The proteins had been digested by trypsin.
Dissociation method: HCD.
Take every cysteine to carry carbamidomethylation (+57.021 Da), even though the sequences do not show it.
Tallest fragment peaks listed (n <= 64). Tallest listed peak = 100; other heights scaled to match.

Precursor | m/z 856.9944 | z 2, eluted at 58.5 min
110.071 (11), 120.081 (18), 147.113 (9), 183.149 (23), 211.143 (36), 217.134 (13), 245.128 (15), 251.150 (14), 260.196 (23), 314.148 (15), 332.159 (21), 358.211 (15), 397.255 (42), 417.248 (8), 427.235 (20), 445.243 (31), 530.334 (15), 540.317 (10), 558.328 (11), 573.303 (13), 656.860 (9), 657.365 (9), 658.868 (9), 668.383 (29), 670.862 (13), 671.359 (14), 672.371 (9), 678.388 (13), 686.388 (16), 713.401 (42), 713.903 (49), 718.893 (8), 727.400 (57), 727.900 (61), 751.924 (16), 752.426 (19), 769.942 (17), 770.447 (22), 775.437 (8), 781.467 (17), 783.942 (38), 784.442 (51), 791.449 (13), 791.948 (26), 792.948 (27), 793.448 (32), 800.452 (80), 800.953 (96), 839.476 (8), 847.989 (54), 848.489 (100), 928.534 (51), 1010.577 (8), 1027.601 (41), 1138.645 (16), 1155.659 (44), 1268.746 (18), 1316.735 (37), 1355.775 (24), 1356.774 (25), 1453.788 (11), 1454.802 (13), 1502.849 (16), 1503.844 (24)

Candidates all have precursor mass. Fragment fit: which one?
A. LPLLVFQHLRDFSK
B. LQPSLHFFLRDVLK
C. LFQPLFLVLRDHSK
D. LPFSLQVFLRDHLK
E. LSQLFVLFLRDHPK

D, namely LPFSLQVFLRDHLK. In terms of matched b and y ions, the counts are 6 for A, 6 for B, 3 for C, 24 for D and 3 for E.

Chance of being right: 99%
Peak identities:
mz,ion
147.113,y(1)
260.196,y(2)
397.255,y(3)
668.383,y(5)
781.467,y(6)
928.534,y(7)
1027.601,y(8)
1155.659,y(9)
1268.746,y(10)
1355.775,y(11)
678.388,y(11)(2+)
1502.849,y(12)
751.924,y(12)(2+)
800.452,y(13)(2+)
211.143,b(2)
358.211,b(3)
445.243,b(4)
558.328,b(5)
686.388,b(6)
1316.735,b(11)
658.868,b(11)(2+)
1453.788,b(12)
727.400,b(12)(2+)
783.942,b(13)(2+)
1010.577,y(8)-NH3
791.449,y(13)-H2O(2+)
427.235,b(4)-H2O
540.317,b(5)-H2O
718.893,b(12)-NH3(2+)
183.149,a(2)
417.248,a(4)
530.334,a(5)
847.989,precursor-H2O(2+)
217.134,internal-PF-CO
245.128,internal-PF
251.150,internal-HL
314.148,internal-PFS-H2O
332.159,internal-PFS
573.303,internal-PFSLQ
672.371,internal-PFSLQV
110.071,imm. H
120.081,imm. F
727.900,b(12)(2+) isotope
752.426,y(12)(2+) isotope
784.442,b(13)(2+) isotope
800.953,y(13)(2+) isotope
848.489,precursor-H2O(2+) isotope
1356.774,y(11) isotope
1454.802,b(12) isotope
1503.844,y(12) isotope